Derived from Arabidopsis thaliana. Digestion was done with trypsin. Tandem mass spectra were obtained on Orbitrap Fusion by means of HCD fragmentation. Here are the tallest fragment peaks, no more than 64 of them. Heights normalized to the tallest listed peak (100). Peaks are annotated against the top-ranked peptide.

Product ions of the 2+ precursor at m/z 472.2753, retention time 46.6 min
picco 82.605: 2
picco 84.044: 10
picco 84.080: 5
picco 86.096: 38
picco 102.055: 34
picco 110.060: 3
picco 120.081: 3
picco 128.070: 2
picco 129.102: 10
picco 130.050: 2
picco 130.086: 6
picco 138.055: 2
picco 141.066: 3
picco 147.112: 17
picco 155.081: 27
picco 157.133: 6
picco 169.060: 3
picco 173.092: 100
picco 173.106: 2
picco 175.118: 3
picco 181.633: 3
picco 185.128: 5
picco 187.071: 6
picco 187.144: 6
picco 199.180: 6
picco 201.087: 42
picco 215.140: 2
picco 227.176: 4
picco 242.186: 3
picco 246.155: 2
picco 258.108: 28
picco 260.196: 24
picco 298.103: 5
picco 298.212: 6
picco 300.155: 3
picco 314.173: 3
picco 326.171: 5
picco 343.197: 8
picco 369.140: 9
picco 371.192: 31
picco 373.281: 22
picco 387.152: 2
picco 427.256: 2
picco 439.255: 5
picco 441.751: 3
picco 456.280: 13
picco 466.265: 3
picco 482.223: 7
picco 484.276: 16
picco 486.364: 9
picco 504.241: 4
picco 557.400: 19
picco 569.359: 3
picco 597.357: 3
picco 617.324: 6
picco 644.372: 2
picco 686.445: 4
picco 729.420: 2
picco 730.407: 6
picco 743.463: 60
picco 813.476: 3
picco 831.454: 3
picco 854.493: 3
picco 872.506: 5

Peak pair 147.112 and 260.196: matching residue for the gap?
Gap of 113.084 observed, consistent with residue mass 113.084 for leucine or isoleucine (L/I).

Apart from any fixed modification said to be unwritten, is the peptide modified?
None.

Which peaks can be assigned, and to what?
y1 +K 147.112; y2 +L 260.196; y3 +I 373.281; y4 +L 486.364; y5 +A 557.400; y6 +E 686.445; y7 +G 743.463; y8 +E 872.506; b2 +AE 201.087; b3 +G 258.108; b4 +E 387.152; y1-H2O 129.102; y1-NH3 130.086; y2-H2O 242.186; y8-H2O 854.493; b4-H2O 369.140; a2 173.092; internal-AL-CO 157.133; internal-EG-H2O 169.060; internal-AL 185.128; internal-EG 187.071; internal-LI-CO 199.180; internal-LI 227.176; internal-ALI 298.212; internal-EAL 314.173; internal-GEAL 371.192; internal-EALI 427.256; imm E-H2O 84.044; imm K-NH3 84.080; imm L/I 86.096; imm E 102.055

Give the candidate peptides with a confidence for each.
AEGEALILK
Match confidence: near certain
Apparently also in the isolation window: LTIIEEAR [z=2] - y1 175.118; b2 215.140; y2 246.155; y4 504.241; y5 617.324; y6 730.407; y7 831.454